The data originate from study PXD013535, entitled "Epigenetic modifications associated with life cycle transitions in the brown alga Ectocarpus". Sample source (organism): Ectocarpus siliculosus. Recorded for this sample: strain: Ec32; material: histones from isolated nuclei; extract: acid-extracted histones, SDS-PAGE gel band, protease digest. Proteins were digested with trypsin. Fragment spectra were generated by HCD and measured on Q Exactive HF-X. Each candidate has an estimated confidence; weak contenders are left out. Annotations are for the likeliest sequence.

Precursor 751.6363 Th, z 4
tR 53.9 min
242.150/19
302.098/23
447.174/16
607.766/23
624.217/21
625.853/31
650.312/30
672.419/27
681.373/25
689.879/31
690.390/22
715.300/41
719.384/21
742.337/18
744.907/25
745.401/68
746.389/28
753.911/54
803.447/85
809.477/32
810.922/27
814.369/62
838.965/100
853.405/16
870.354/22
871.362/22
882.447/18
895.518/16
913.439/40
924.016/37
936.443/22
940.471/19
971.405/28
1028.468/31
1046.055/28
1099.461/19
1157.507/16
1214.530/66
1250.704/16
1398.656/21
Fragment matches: 672.419 [y7]; 809.477 [y8]; 1250.704 [y12]; 625.853 [y12 2+]; 689.879 [y13 2+]; 753.911 [y14 2+]; 803.447 [y15 2+]; 838.965 [y16 2+]; 924.016 [y18 2+]; 1046.055 [y20 2+]; 715.300 [b6]; 814.369 [b7]; 913.439 [b8]; 1028.468 [b9]; 1157.507 [b10]; 1214.530 [b11]; 607.766 [b11 2+]; 1398.656 [b13]; 681.373 [y13-NH3 2+]; 744.907 [y14-H2O 2+]; 745.401 [y14-NH3 2+]; 242.150 [internal GLA]; 302.098 [internal DEG]
Call: GERQEDVVDEGLAVQQAQELHAAGIGKR, probability 90%
Formula: C125H207N41O45
Theoretical neutral mass: 3002.5170 Da
Precursor mass error: -0.3 ppm
Backbone bonds with an ion: 13 of 27
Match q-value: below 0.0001
Protein: Annexin (Esi_0133_0048, D7FJE4)
Position in protein: 519-546
Protein's organism: Ectocarpus siliculosus
Order not fixed by the main ion series: G1-D6, A17-L20, A22-R28